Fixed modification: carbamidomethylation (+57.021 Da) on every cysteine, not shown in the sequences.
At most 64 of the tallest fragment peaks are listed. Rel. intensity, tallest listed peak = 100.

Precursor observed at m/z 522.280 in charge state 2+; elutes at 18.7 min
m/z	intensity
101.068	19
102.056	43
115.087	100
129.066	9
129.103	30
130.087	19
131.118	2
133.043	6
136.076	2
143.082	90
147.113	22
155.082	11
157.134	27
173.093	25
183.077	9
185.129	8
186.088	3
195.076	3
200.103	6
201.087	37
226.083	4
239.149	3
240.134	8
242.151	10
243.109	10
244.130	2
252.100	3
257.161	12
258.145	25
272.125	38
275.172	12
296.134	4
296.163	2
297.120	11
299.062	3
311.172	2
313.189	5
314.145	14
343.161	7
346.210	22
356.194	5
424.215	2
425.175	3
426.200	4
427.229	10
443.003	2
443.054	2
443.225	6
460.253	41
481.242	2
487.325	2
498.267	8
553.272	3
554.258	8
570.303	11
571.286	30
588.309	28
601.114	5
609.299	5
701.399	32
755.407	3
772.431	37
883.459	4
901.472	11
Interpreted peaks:
y1+ 147.113
y2+ 275.172
y3+ 346.210
y4+ 460.253
y5+ 588.309
y6+ 701.399
y7+ 772.431
y8+ 901.472
b2+ 143.082
b3+ 272.125
b4+ 343.161
y1-H2O+ 129.103
y1-NH3+ 130.087
y2-H2O+ 257.161
y2-NH3+ 258.145
y4-NH3+ 443.225
y5-NH3+ 571.286
y7-NH3+ 755.407
y8-H2O+ 883.459
a2+ 115.087
a3+ 244.130
internal AL-CO 157.134
internal AE-CO 173.093
internal AE-H2O 183.077
internal AL 185.129
internal NA 186.088
internal AQ 200.103
internal AE 201.087
internal LQ 242.151
internal QN 243.109
internal ALQ 313.189
internal QNA 314.145
internal LQN 356.194
internal ALQN 427.229
E immonium 102.056
Possible identities:
1) AAEALQNAQK (0.99)
Mods: none; Elemental formula: C43H74N14O16; Calculated monoisotopic mass: 1042.5407 Da; Share of listed intensity explained: 84%; Bonds covered: 8 of 9; Protein match: Uncharacterized protein (HMPREF9195_01049, A0AA87TF90); Measured neutral mass: 1042.545 Da

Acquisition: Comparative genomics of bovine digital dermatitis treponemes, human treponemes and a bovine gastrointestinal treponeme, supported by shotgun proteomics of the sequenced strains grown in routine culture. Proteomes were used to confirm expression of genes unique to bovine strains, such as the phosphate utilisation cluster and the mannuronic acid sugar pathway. Conditions of this sample: organism: Treponema sp. T19; material: cell pellet. Digestion was done with trypsin. Mass spectrometer used: Q Exactive.